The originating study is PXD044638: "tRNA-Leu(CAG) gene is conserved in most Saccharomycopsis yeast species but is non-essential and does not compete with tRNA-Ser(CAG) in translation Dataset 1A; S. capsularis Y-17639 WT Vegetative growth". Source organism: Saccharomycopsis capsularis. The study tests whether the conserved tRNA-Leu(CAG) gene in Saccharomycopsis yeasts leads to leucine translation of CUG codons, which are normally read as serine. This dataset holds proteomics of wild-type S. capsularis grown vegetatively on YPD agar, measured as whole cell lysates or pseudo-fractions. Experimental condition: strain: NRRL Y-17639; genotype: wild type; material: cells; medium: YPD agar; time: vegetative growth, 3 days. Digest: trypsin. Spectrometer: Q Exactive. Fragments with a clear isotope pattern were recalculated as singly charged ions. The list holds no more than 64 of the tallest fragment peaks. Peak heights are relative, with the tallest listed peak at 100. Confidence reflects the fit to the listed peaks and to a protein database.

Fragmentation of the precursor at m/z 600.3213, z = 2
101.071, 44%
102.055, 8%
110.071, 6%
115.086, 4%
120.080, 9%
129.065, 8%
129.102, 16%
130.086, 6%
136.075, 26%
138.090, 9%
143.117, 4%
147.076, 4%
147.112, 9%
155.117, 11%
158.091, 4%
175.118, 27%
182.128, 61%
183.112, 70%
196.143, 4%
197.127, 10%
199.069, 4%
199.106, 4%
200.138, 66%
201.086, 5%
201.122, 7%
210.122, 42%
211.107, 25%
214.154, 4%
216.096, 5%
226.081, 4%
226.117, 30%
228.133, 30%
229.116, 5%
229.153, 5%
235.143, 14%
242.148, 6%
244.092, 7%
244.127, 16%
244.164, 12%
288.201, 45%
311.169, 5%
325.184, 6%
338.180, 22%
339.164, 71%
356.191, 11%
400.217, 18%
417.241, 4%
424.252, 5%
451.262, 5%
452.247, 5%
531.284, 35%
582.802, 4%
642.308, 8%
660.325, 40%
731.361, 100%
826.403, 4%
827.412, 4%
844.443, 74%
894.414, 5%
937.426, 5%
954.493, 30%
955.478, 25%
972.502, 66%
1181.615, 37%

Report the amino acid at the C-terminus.
The residue is arginine (R).

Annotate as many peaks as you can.
- 175.118: y_1+ +R
- 288.201: y_2+ +I
- 417.241: y_3+ +E
- 531.284: y_4+ +N
- 660.325: y_5+ +E
- 731.361: y_6+ +A
- 844.443: y_7+ +L
- 972.502: y_8+ +Q
- 228.133: b_2+ +QV
- 356.191: b_3+ +Q
- 158.091: y_1-NH3+
- 400.217: y_3-NH3+
- 642.308: y_5-H2O+
- 827.412: y_7-NH3+
- 954.493: y_8-H2O+
- 955.478: y_8-NH3+
- 210.122: b_2-H2O+
- 211.107: b_2-NH3+
- 338.180: b_3-H2O+
- 339.164: b_3-NH3+
- 451.262: b_4-H2O+
- 452.247: b_4-NH3+
- 894.414: b_8-H2O+
- 101.071: a_1+
- 200.138: a_2+
- 201.086: internal-AE
- 214.154: internal-QL-CO
- 216.096: internal-EN-CO
- 226.081: internal-EN-H2O
- 242.148: internal-QL
- 244.092: internal-EN
- 102.055: Imm-E

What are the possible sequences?
QVQLAENEIR, probability 99%

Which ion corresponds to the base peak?
At m/z 731.361: y_6+, corresponding to the last 6 residues (AENEIR), charge 1+.